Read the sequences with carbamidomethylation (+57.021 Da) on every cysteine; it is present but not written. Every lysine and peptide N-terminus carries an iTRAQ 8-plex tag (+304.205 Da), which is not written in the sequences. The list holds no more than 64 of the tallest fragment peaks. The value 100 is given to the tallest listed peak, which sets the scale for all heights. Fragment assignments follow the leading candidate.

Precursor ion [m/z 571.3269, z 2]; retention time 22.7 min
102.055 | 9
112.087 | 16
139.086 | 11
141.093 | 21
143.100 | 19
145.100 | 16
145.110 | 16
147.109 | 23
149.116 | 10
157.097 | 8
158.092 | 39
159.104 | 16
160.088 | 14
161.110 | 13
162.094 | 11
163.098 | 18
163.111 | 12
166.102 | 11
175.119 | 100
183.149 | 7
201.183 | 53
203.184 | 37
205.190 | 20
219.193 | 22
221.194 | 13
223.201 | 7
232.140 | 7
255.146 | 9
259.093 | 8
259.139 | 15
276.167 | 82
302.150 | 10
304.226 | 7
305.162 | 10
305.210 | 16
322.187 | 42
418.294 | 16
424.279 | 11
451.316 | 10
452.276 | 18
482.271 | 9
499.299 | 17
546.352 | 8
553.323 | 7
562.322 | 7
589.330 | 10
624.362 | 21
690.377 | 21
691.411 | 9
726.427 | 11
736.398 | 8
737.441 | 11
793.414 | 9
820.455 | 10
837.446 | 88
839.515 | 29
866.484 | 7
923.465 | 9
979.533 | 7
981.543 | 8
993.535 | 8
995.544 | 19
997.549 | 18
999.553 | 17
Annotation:
E immonium 102.055
R-NH3 immonium 112.087
y1-NH3 158.092
y1 175.119
y2-NH3 259.139
y2 276.167
whole tag 305.210
a1 424.279
b1 452.276
b2 553.323
p-H2O++ 562.322
y5 589.330
b3 624.362
y6 690.377
b4 737.441
b5 866.484
Interpretation: FTAIETR (99%)
Error: -4.7 ppm
Bonds covered: 6 of 6
Protein's organism: Microcystis aeruginosa
Order taken from the database: none

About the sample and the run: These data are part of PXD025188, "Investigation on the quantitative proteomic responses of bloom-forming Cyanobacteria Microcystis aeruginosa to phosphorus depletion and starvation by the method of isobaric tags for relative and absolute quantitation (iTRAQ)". The sample was sourced from Microcystis aeruginosa. The sample: strain: FACHB-905; material: cells; medium: BG-11 with varied phosphorus; time: 7 days; mixed conditions: phosphorus 5.4 mg/L (2 replicates), 0.054 mg/L (3 replicates), 0 mg/L (3 replicates); fraction: SCX fraction 5. Protease: trypsin. Instrument used: Q Exactive HF. Fragmentation used: HCD.